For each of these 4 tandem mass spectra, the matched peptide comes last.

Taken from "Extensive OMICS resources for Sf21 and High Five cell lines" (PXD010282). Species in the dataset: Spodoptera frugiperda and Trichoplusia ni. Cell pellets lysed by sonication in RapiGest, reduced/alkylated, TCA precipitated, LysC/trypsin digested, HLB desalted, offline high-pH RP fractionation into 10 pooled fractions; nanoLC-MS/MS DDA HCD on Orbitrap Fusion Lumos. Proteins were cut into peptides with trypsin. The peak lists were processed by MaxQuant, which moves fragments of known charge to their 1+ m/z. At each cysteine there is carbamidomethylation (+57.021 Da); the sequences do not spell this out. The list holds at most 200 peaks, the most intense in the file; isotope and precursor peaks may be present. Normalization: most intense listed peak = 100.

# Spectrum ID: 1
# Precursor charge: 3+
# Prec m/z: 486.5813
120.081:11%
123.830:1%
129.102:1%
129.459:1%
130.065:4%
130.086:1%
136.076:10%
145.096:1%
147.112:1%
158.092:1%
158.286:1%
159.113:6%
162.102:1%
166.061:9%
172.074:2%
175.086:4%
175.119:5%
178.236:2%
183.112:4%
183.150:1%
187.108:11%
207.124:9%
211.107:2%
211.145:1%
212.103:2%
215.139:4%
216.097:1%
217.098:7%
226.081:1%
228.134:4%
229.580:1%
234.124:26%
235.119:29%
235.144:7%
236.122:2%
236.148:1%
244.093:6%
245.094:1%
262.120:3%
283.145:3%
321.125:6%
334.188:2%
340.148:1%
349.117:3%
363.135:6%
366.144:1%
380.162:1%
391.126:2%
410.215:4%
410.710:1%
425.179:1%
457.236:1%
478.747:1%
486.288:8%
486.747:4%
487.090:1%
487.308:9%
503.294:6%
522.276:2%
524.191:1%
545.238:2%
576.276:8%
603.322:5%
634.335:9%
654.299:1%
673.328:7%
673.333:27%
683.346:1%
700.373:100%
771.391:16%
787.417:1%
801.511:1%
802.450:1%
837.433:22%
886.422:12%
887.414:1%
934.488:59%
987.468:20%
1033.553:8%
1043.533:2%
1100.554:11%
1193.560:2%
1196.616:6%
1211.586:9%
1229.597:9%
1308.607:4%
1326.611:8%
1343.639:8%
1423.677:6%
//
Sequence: NFYVPHPNVQSR
How sure: 0.99
Monoisotopic mass: 1456.7211 Da | Protein: RNA helicase (LOC113498032, A0A7E5VZE9) | Neutral mass: 1456.722 Da
Ions assigned: 700.373 -> y6, 934.488 -> y8, 235.119 -> int(PH), 234.124 -> a2, 837.433 -> y7, 120.081 -> Imm-F, 136.076 -> Imm-Y, 207.124 -> int(PH-CO), 1033.553 -> y9, 1196.616 -> y10, 603.322 -> y5, 175.119 -> y1, 410.215 -> y7-H2O^2+, 228.134 -> int(VQ), 262.120 -> b2, 236.122 -> int(PH) 13C, 334.188 -> int(VPH), 212.103 -> int(PN), 216.097 -> int(QS), 425.179 -> b3, 683.346 -> y6-NH3, 410.710 -> y7-NH3^2+, 158.092 -> y1-NH3

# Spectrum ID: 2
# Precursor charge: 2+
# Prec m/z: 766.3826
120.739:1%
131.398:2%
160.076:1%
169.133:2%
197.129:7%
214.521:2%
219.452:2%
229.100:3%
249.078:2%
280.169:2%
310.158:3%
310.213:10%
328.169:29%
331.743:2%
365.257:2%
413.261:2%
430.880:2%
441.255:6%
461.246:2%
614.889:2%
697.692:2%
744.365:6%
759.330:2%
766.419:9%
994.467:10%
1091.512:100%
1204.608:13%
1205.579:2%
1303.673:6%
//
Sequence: MPVLPSYGPEQGTR
How sure: 0.90
Monoisotopic mass: 1530.7501 Da | Protein: hypoxia-inducible factor-proline dioxygenase (LOC113498492, A0A7E5W1Z0) | Neutral mass: 1530.751 Da
Ions assigned: 1091.512 -> y10, 328.169 -> b3, 1204.608 -> y11, 310.213 -> int(PVL), 994.467 -> y9, 197.129 -> int(PV), 744.365 -> y7, 441.255 -> b4, 1303.673 -> y12, 229.100 -> b2, 310.158 -> b3-H2O, 413.261 -> a4, 461.246 -> y4, 169.133 -> int(PV-CO)

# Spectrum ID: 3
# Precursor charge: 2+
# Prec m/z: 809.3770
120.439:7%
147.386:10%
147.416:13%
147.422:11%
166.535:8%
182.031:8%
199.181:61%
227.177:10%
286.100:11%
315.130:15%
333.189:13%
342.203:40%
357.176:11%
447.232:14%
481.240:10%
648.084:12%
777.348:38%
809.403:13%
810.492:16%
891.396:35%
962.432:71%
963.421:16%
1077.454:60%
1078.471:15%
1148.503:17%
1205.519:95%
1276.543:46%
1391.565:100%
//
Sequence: LLDAGADANSQDNTGR
How sure: 0.99
Monoisotopic mass: 1616.7390 Da | Neutral mass: 1616.739 Da
Ions assigned: 1391.565 -> y14, 1205.519 -> y12, 962.432 -> y9, 199.181 -> a2, 1077.454 -> y10, 1276.543 -> y13, 342.203 -> b3, 777.348 -> y7, 891.396 -> y8, 1148.503 -> y11, 315.130 -> int(DAGA), 447.232 -> y4, 333.189 -> y3, 357.176 -> int(LDAG), 227.177 -> b2

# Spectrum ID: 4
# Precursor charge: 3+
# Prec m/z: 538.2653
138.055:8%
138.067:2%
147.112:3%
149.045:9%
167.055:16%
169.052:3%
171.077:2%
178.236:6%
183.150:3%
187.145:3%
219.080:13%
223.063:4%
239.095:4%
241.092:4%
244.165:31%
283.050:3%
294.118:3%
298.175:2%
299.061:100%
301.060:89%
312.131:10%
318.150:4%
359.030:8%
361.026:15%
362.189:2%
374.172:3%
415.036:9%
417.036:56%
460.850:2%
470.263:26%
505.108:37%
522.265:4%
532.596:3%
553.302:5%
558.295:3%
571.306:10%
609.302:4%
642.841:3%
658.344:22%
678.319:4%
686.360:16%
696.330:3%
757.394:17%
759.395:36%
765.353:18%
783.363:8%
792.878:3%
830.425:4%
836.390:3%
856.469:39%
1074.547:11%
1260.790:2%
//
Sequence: SSHPLSSSATSTPEPK
How sure: 0.99
Monoisotopic mass: 1611.7740 Da | Protein: C-type lectin domain-containing protein 180-like isoform X1 (LOC113494897, A0A7E5VLP3) | Neutral mass: 1611.774 Da
Ions assigned: 759.395 -> y7, 244.165 -> y2, 470.263 -> y4, 658.344 -> y6, 765.353 -> b8-H2O, 571.306 -> y5, 312.131 -> b3, 783.363 -> b8, 553.302 -> y5-H2O, 522.265 -> b5, 609.302 -> b6, 678.319 -> b7-H2O, 830.425 -> y8, 294.118 -> b3-H2O, 836.390 -> b9-H2O, 696.330 -> b7, 147.112 -> y1, 532.596 -> precursor-NH3^3+, 298.175 -> int(PLS)